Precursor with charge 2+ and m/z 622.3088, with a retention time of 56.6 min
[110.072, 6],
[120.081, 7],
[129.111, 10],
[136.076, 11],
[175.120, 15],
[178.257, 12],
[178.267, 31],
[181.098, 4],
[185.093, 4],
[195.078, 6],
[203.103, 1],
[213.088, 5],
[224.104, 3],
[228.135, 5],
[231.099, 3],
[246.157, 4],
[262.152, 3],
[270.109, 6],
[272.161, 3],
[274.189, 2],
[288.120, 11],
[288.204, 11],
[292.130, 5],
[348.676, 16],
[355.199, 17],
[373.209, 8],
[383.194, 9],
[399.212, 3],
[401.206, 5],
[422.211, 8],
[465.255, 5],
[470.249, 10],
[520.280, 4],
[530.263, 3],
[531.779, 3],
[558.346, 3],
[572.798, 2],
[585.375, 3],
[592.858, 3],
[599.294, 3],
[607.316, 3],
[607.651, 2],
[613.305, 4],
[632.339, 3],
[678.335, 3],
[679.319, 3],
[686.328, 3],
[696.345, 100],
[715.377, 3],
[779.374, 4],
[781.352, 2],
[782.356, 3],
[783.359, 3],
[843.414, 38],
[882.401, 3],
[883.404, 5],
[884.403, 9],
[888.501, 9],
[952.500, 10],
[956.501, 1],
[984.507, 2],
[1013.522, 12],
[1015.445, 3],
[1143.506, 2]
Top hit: ETGLFPEAHSR
Probability: 99%
Modifications: none
Elemental formula: C54H82N16O18
Calculated monoisotopic mass: 1242.5993 Da
Precursor error: +3.0 ppm
Organism: Rhizobium etli
Annotated peaks:
[110.072, 6] <Imm-H>,
[120.081, 7] <Imm-F>,
[129.111, 10] <?>,
[136.076, 11] <?>,
[175.120, 15] <y1>,
[178.257, 12] <?>,
[178.267, 31] <?>,
[181.098, 4] <?>,
[185.093, 4] <?>,
[195.078, 6] <?>,
[203.103, 1] <a2>,
[213.088, 5] <b2-H2O>,
[224.104, 3] <?>,
[228.135, 5] <?>,
[231.099, 3] <b2>,
[246.157, 4] <?>,
[262.152, 3] <y2>,
[270.109, 6] <b3-H2O>,
[272.161, 3] <internal TGL>,
[274.189, 2] <?>,
[288.120, 11] <b3>,
[288.204, 11] <?>,
[292.130, 5] <?>,
[348.676, 16] <y6++>,
[355.199, 17] <?>,
[373.209, 8] <a4>,
[383.194, 9] <b4-H2O>,
[399.212, 3] <y3>,
[401.206, 5] <b4>,
[422.211, 8] <y7++>,
[465.255, 5] <?>,
[470.249, 10] <y4>,
[520.280, 4] <?>,
[530.263, 3] <b5-H2O>,
[531.779, 3] <?>,
[558.346, 3] <?>,
[572.798, 2] <?>,
[585.375, 3] <?>,
[592.858, 3] <?>,
[599.294, 3] <y5>,
[607.316, 3] <?>,
[607.651, 2] <?>,
[613.305, 4] <precursor-H2O++>,
[632.339, 3] <?>,
[678.335, 3] <y6-H2O>,
[679.319, 3] <y6-NH3>,
[686.328, 3] <?>,
[696.345, 100] <y6>,
[715.377, 3] <?>,
[779.374, 4] <?>,
[781.352, 2] <?>,
[782.356, 3] <?>,
[783.359, 3] <?>,
[843.414, 38] <y7>,
[882.401, 3] <?>,
[883.404, 5] <?>,
[884.403, 9] <?>,
[888.501, 9] <?>,
[952.500, 10] <?>,
[956.501, 1] <y8>,
[984.507, 2] <?>,
[1013.522, 12] <y9>,
[1015.445, 3] <?>,
[1143.506, 2] <?>

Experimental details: Origin (species): Rhizobium etli CFN 42. Sample details: strain: CFN42; material: bacteroids from root nodules; setting: symbiosis with Phaseolus vulgaris; time: 18 days post-inoculation. Cleavage enzyme: trypsin. Spectra were recorded on LTQ using HCD fragmentation.